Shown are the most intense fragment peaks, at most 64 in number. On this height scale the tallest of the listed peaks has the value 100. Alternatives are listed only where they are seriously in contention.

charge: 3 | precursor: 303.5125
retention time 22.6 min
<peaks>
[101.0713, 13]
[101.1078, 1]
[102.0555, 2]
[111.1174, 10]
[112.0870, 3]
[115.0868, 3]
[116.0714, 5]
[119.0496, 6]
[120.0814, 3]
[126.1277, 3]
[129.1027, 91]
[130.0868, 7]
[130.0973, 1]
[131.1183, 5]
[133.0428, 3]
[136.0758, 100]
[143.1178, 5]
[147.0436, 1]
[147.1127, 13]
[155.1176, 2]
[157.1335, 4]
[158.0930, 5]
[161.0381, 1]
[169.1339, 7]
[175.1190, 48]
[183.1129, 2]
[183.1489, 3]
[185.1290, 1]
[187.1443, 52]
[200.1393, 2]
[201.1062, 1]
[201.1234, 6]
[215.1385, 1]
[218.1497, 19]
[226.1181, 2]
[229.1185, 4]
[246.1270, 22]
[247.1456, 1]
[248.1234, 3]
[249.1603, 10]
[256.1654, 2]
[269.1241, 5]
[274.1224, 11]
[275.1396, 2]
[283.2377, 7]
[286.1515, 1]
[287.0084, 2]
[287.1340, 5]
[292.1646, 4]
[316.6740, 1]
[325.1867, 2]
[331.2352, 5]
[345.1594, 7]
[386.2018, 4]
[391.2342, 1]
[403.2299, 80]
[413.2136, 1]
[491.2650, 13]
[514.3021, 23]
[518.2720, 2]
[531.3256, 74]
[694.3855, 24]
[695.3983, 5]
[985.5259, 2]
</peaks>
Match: TLYKVER (strong)
Modified residues: none
Chemical formula: C41H69N11O12
Cleavages seen: 4 of 6
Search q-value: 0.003
Residues whose order the peaks leave open: T1-L2, V5-E6
Peak annotations:
<peaks>
[101.0713, 13] [unassigned]
[101.1078, 1] [Imm-K]
[102.0555, 2] [Imm-E]
[111.1174, 10] [unassigned]
[112.0870, 3] [Imm-R-NH3]
[115.0868, 3] [unassigned]
[116.0714, 5] [unassigned]
[119.0496, 6] [unassigned]
[120.0814, 3] [unassigned]
[126.1277, 3] [unassigned]
[129.1027, 91] [unassigned]
[130.0868, 7] [unassigned]
[130.0973, 1] [unassigned]
[131.1183, 5] [unassigned]
[133.0428, 3] [unassigned]
[136.0758, 100] [Imm-Y]
[143.1178, 5] [unassigned]
[147.0436, 1] [unassigned]
[147.1127, 13] [unassigned]
[155.1176, 2] [unassigned]
[157.1335, 4] [unassigned]
[158.0930, 5] [y1-NH3]
[161.0381, 1] [unassigned]
[169.1339, 7] [unassigned]
[175.1190, 48] [y1]
[183.1129, 2] [unassigned]
[183.1489, 3] [unassigned]
[185.1290, 1] [unassigned]
[187.1443, 52] [a2]
[200.1393, 2] [unassigned]
[201.1062, 1] [unassigned]
[201.1234, 6] [int(VE-CO)]
[215.1385, 1] [b2]
[218.1497, 19] [unassigned]
[226.1181, 2] [unassigned]
[229.1185, 4] [int(VE)]
[246.1270, 22] [unassigned]
[247.1456, 1] [unassigned]
[248.1234, 3] [unassigned]
[249.1603, 10] [unassigned]
[256.1654, 2] [unassigned]
[269.1241, 5] [unassigned]
[274.1224, 11] [unassigned]
[275.1396, 2] [unassigned]
[283.2377, 7] [unassigned]
[286.1515, 1] [y2-H2O]
[287.0084, 2] [unassigned]
[287.1340, 5] [y2-NH3]
[292.1646, 4] [int(YK)]
[316.6740, 1] [unassigned]
[325.1867, 2] [unassigned]
[331.2352, 5] [unassigned]
[345.1594, 7] [unassigned]
[386.2018, 4] [y3-NH3]
[391.2342, 1] [int(YKV)]
[403.2299, 80] [y3]
[413.2136, 1] [unassigned]
[491.2650, 13] [unassigned]
[514.3021, 23] [y4-NH3]
[518.2720, 2] [unassigned]
[531.3256, 74] [y4]
[694.3855, 24] [y5]
[695.3983, 5] [unassigned]
[985.5259, 2] [unassigned]
</peaks>

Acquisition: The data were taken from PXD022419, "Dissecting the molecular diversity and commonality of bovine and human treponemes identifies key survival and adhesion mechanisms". The sample: material: cell pellet. The proteins underwent trypsin digestion. Tandem mass spectra were obtained on Q Exactive.